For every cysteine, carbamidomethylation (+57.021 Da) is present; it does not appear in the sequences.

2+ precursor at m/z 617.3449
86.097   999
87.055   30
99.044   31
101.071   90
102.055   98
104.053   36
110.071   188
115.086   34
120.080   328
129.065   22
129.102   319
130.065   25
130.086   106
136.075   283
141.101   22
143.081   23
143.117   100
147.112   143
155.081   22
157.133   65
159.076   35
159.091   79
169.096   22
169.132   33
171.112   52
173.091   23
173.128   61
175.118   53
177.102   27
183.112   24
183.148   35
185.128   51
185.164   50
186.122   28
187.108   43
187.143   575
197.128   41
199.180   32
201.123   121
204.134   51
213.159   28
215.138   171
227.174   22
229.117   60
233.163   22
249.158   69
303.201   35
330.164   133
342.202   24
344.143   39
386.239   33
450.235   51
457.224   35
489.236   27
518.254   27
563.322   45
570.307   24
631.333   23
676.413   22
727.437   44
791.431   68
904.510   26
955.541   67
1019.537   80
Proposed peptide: TLDIDIIM[Oxidation]VGK (prob. 0.90)
PTMs: oxidation on M8; Calculated monoisotopic mass: 1232.6686 Da; Precursor error: +5.4 ppm; Matched intensity: 61%; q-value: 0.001; Residues whose order the peaks leave open: T1-L2, D5-I6
Ion assignments:
| m/z | ion |
|---|---|
| 86.097 | L/I immonium |
| 104.053 | M immonium |
| 129.102 | y(1)-H2O |
| 130.086 | y(1)-NH3 |
| 147.112 | y(1) |
| 186.122 | y(2)-H2O |
| 187.108 | y(2)-NH3 |
| 187.143 | a(2) |
| 197.128 | b(2)-H2O |
| 199.180 | int. II-CO |
| 201.123 | int. LD-CO |
| 204.134 | y(2) |
| 215.138 | b(2) |
| 227.174 | int. II |
| 229.117 | int. LD |
| 303.201 | y(3) |
| 330.164 | b(3) |
| 342.202 | int. LDI |
| 344.143 | int. DID |
| 386.239 | y(4)-CH4SO |
| 450.235 | y(4) |
| 457.224 | int. LDID |
| 489.236 | int. DIIM[Oxidation] |
| 563.322 | y(5) |
| 791.431 | y(7) |
| 904.510 | y(8) |
| 955.541 | y(9)-CH4SO |
| 1019.537 | y(9) |

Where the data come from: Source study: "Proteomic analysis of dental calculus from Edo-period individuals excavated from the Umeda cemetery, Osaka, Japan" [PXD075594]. Sample details: organism: Homo sapiens; material: dental calculus (archaeological). Protein cleavage by trypsin. Peptides were fragmented with HCD and the spectra were recorded on Q Exactive Plus.